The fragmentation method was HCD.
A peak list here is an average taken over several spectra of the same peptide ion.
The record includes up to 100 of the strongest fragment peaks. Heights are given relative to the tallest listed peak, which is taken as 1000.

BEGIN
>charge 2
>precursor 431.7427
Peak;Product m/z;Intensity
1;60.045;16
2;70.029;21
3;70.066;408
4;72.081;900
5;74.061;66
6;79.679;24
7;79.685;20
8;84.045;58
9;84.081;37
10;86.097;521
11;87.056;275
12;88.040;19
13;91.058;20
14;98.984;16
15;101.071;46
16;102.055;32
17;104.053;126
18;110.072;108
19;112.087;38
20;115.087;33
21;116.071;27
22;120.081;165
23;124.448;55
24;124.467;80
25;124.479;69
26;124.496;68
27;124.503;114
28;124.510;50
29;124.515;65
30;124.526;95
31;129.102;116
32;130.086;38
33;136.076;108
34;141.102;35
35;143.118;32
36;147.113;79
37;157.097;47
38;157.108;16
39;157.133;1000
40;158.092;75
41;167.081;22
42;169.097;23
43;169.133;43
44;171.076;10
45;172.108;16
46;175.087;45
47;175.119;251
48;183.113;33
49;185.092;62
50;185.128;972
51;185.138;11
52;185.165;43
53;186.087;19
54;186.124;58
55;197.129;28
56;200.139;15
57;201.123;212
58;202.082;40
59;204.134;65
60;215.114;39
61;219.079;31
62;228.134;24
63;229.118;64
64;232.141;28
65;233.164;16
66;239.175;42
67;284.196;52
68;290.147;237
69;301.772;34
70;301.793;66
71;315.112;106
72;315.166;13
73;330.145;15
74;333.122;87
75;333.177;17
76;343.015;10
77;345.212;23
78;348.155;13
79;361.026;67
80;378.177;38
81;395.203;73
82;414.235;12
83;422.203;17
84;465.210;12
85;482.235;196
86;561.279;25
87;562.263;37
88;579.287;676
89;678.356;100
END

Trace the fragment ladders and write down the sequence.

The neutral mass is 861.471 Da for the 2+ precursor at m/z 431.7427.

y series from the C-terminal end, starting value H2O + H+ (19.018):
y1 175.119: +156.101 = R
y2 232.141: +57.022 = G
y3 395.203: +163.062 = Y
y4 482.235: +87.032 = S
y5 579.287: +97.052 = P
y6 678.356: +99.069 = V
Final y -> MH+: 184.12 = a gap (could be A + L/I, in either order)

b series, read from the N-terminus, beginning at a proton (1.007):
b2 185.128: +184.121 = a gap (could be A + L/I, in either order)
b3 284.196: +99.068 = V

That gives {184.121}VPSYGR; these steps do not settle the rest.

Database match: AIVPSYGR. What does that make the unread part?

- AI: calculated 184.121, observed 184.121
The peptide's calculated mass is 861.471 Da.

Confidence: high
Ions assigned:
m/z 60.045: S immonium
m/z 70.066: P immonium
m/z 72.081: V immonium
m/z 86.097: L/I immonium
m/z 112.087: R-NH3 immonium
m/z 136.076: Y immonium
m/z 157.097: int(PS-CO)
m/z 157.108: y1-H2O
m/z 157.133: a2
m/z 158.092: y1-NH3
m/z 167.081: int(PS-H2O)
m/z 169.133: int(VP-CO)
m/z 175.119: y1
m/z 185.092: int(PS)
m/z 185.128: b2
m/z 197.129: int(VP)
m/z 215.114: y2-NH3
m/z 232.141: y2
m/z 284.196: b3
m/z 290.147: y5^2+
m/z 330.145: int(PSY-H2O)
m/z 348.155: int(PSY)
m/z 378.177: y3-NH3
m/z 395.203: y3
m/z 465.210: y4-NH3
m/z 482.235: y4
m/z 561.279: y5-H2O
m/z 562.263: y5-NH3
m/z 579.287: y5
m/z 678.356: y6